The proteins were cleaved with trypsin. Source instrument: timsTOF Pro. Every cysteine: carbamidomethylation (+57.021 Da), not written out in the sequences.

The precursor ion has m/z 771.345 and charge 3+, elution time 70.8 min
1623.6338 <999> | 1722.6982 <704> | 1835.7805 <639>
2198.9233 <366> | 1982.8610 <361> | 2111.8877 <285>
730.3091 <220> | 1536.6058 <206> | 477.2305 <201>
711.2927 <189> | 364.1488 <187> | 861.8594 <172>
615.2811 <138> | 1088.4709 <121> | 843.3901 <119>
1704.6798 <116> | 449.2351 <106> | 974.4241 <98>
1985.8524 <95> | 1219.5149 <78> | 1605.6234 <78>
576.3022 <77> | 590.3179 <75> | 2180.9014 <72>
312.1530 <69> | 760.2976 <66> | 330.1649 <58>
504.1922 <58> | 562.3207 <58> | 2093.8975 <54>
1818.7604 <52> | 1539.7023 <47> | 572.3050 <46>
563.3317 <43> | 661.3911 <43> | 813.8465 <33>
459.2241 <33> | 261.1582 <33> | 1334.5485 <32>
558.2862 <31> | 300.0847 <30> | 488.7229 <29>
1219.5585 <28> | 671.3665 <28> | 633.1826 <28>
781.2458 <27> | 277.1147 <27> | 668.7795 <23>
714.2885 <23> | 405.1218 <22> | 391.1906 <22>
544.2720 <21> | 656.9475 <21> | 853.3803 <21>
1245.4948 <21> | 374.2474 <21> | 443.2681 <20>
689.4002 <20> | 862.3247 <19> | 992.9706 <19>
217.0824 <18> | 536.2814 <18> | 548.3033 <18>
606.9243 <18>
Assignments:
  391.1906 y3 +SER
  615.2811 y5 +HS
  730.3091 y6 +D
  843.3901 y7 +L
  974.4241 y8 +M
  1088.4709 y9 +N
  1219.5149 y10 +M
  1334.5485 y11 +D
  711.2927 y12^2+ +S
  1536.6058 y13 +D
  1623.6338 y14 +S
  1722.6982 y15 +V
  861.8594 y15^2+
  1835.7805 y16 +L
  1982.8610 y17 +F
  2111.8877 y18 +E
  2198.9233 y19 +S
  330.1649 b3 +ISE
  477.2305 b4 +F
  590.3179 b5 +L
  760.2976 y13-17^2+
  1605.6234 y14-18
  1704.6798 y15-18
  1818.7604 y16-17
  2093.8975 y18-18
  2180.9014 y19-18
  312.1530 b3-18
  459.2241 b4-18
  572.3050 b5-18
  671.3665 b6-18
  449.2351 a4
  562.3207 a5
  217.0824 internal SE
  261.1582 internal FL
  277.1147 internal EF
  364.1488 internal SEF
  405.1218 internal SDSD
Matches:
1. ISEFLVSDSDMNMLDHSSER - 99%
Modified residues: none | Monoisotopic mass: 2311.0097 Da | Explained intensity: 88% | Cleavages seen: 16 of 19 | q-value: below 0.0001 | Observed mass: 2311.013 Da | Stretches of unproven order: H16-S17, S18-R20